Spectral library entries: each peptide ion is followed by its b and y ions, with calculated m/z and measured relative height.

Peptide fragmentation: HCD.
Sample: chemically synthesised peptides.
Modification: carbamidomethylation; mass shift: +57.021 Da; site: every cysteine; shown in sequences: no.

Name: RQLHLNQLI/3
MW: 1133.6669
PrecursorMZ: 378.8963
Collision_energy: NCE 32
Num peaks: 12
132.1019 40 y1
245.1860 7 y2
268.1586 52 b4^2
285.1670 3 b2
324.7007 27 b5^2
381.7221 100 b6^2
398.2510 17 b3
445.7514 33 b7^2
535.3099 76 b4
648.3940 14 b5
762.4370 20 b6
890.4955 2 b7

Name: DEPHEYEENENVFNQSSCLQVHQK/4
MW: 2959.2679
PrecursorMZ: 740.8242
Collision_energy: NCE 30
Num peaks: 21
147.1128 9 y1
245.0768 21 b2
275.1714 8 y2
412.2303 37 y3
511.2987 10 y4
515.1934 8 b8^2
607.8010 12 y10^2
636.7362 14 b10^2
639.3573 9 y5
664.8224 29 y11^2
738.3566 100 y12^2
743.2919 8 b12^2
771.2944 10 b6
787.8908 13 y13^2
844.9123 32 y14^2
900.3370 44 b7
912.4720 12 y7
999.5040 26 y8
1029.3796 30 b8
1086.5360 54 y9
1143.4225 11 b9

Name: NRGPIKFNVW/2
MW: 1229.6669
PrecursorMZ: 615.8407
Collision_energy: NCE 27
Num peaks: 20
205.0972 11 y1
271.1513 13 b2
304.1656 15 y2
328.1728 4 b3
333.7059 1 b6^2
407.2401 7 b7^2
418.2085 3 y3
425.2256 1 b4
464.2616 20 b8^2
513.7958 100 b9^2
538.3096 69 b5
558.8193 1 y9^2
565.2769 4 y4
666.4045 31 b6
693.3719 9 y5
813.4730 17 b7
903.5087 1 y7
927.5159 12 b8
960.5302 3 y8
1026.5844 4 b9

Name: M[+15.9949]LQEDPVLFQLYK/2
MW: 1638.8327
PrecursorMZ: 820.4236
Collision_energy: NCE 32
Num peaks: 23
147.1128 18 y1
261.1267 58 b2
310.1761 42 y2
389.1853 69 b3
423.2602 28 y3
504.2999 8 y8^2
518.2279 12 b4
551.3188 37 y4
561.8134 1 y9^2
633.2549 17 b5
690.3639 1 y11^2
698.3872 59 y5
730.3076 1 b6
811.4713 38 y6
910.5397 7 y7
942.4601 10 b8
1007.5924 100 y8
1089.5286 2 b9
1122.6194 30 y9
1217.5870 1 b10
1251.6620 30 y10
1379.7206 15 y11
1492.8046 3 y12

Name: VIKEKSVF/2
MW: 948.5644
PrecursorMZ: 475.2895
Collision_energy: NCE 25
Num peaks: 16
166.0863 19 y1
213.1598 28 b2
265.1547 3 y2
341.2547 2 b3
343.2158 1 b6^2
369.2133 34 y6^2
392.7500 19 b7^2
425.7553 24 y7^2
470.2973 3 b4
480.2816 5 y4
598.3923 3 b5
609.3243 16 y5
685.4243 9 b6
737.4192 100 y6
784.4927 11 b7
850.5033 11 y7

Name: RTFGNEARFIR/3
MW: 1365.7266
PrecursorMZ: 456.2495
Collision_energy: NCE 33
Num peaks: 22
175.1190 40 y1
218.1394 1 y3^2
231.6266 1 b4^2
258.1561 5 b2
288.2030 7 y2
296.1899 2 y4^2
331.7085 100 y5^2
353.1694 1 b6^2
396.2298 2 y6^2
405.2245 9 b3
435.2714 27 y3
453.2512 3 y7^2
462.2459 15 b4
466.7385 18 b8^2
481.7620 9 y8^2
540.2727 11 b9^2
555.2961 21 y9^2
576.2889 23 b5
596.8147 12 b10^2
605.8200 45 y10^2
705.3315 28 b6
776.3686 3 b7

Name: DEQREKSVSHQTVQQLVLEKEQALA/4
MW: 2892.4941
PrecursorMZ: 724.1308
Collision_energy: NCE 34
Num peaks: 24
203.1390 32 y2
245.0768 23 b2
442.2129 7 b11^3
475.8954 11 b12^3
508.9182 10 b13^3
551.6044 39 b14^3
594.2906 42 b15^3
598.7864 15 b10^2
631.9853 20 b16^3
662.8157 21 b11^2
713.3395 37 b12^2
762.8737 65 b13^2
788.4149 17 y7
788.4153 17 b20^3
826.9030 85 b14^2
890.9323 100 b15^2
897.7947 11 b23^3
901.4989 30 y8
947.4743 60 b16^2
972.4745 15 b8
997.0085 32 b17^2
1000.5673 14 y9
1053.5505 15 b18^2
1118.0718 16 b19^2

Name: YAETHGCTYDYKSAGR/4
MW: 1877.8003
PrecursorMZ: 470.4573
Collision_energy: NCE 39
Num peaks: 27
175.1190 11 y1
232.1404 4 y2
235.1077 4 b2
259.6559 7 y5^2
303.1775 12 y3
341.1876 10 y6^2
390.2096 100 y4
398.7010 2 y7^2
472.2104 2 y12^3
480.2327 2 y8^2
497.2066 1 b12^3
505.8930 1 y13^3
518.3045 30 y5
530.7565 3 y9^2
602.2569 1 b5
610.7719 1 y10^2
639.2826 4 y11^2
659.2784 1 b6
681.3679 19 y6
707.8121 3 y12^2
796.3948 12 y7
819.3090 1 b7
920.3567 1 b8
959.4581 5 y8
1060.5059 4 y9
1220.5365 1 y10
1277.5579 4 y11

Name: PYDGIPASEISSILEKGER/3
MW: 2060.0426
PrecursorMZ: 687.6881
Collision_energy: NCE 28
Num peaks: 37
175.1190 2 y1
245.1426 1 y4^2
261.1234 8 b2
304.1616 1 y2
361.1830 3 y3
366.2060 1 y6^2
376.1503 12 b3
422.7480 1 y7^2
433.1718 12 b4
466.2640 1 y8^2
489.2780 3 y4
509.7800 2 y9^2
546.2559 17 b5
566.3220 1 y10^2
618.3206 4 y5
630.8433 1 y11^2
643.3086 1 b6
674.3594 3 y12^2
709.8779 2 y13^2
714.3457 1 b7
731.4046 7 y6
758.4043 100 y14^2
801.3777 1 b8
814.9464 2 y15^2
843.4570 9 y16^2
900.9705 23 y17^2
930.4203 3 b9
931.5208 3 y8
982.5022 10 y18^2
1018.5527 7 y9
1043.5044 1 b10
1131.6368 2 y10
1217.5685 1 b12
1260.6794 1 y11
1347.7114 1 y12
1418.7485 1 y13
1515.8013 1 y14

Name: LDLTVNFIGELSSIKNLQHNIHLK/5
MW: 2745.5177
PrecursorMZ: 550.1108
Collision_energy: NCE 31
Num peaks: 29
147.1128 33 y1
229.1183 31 b2
260.1969 20 y2
342.2024 14 b3
381.2245 12 y6^2
397.2558 18 y3
443.2500 26 b4
482.2843 10 y12^3
510.3398 5 y4
511.2950 18 y13^3
542.3184 13 b5
548.9896 28 y14^3
558.8173 4 y9^2
592.0038 10 y15^3
611.0110 100 y16^3
622.8647 28 y10^2
624.3828 17 y5
648.7057 20 y17^3
656.3614 24 b6
679.4068 14 y11^2
722.9228 31 y12^2
761.4417 34 y6
766.4388 98 y13^2
803.4298 25 b7
822.9808 45 y14^2
916.0129 45 y16^2
916.5139 47 b8
972.5549 6 y17^2
1116.6272 9 y9